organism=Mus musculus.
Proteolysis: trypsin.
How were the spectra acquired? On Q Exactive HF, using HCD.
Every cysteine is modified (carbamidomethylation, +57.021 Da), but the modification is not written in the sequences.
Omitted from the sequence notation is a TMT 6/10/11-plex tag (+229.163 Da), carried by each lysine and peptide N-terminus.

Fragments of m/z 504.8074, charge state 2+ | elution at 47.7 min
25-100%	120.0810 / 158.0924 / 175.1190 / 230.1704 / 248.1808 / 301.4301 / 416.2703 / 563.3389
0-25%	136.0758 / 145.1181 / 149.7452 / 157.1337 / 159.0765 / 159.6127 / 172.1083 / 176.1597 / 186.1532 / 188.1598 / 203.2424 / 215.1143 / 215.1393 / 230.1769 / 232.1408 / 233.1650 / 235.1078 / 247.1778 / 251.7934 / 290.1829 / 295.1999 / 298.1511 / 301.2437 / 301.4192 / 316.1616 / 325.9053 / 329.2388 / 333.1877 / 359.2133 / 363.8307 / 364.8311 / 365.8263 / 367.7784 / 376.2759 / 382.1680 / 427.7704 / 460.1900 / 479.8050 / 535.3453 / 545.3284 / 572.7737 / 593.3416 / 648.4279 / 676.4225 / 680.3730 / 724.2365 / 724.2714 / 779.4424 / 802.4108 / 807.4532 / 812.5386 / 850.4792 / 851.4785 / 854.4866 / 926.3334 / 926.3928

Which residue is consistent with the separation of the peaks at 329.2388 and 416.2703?
Observed 87.0315, residue mass 87.0320, matched to serine (S).

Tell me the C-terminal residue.
Arginine, R.

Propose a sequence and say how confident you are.
VSFLTGR, 0.99

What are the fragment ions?
ion	m/z
immonium F	120.0810
y1-NH3	158.0924
y1	175.1190
y2-NH3	215.1143
tag ion	230.1704
y2	232.1408
a1	301.2437
y3-NH3	316.1616
b1	329.2388
y3	333.1877
b2	416.2703
a3	535.3453
b3-H2O	545.3284
b3	563.3389
y5	593.3416
a4	648.4279
b4	676.4225
y6	680.3730

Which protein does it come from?
Iduronate 2-sulfatase (Ids, Q08890), residues 91 to 97; number of other genes with the same peptide: 1.

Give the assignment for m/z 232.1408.
m/z 232.1408 corresponds to y2, i.e. the last 2 residues (GR), charge 1+.

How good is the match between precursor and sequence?
m/z (calc) = 504.8056; error = +3.5 ppm.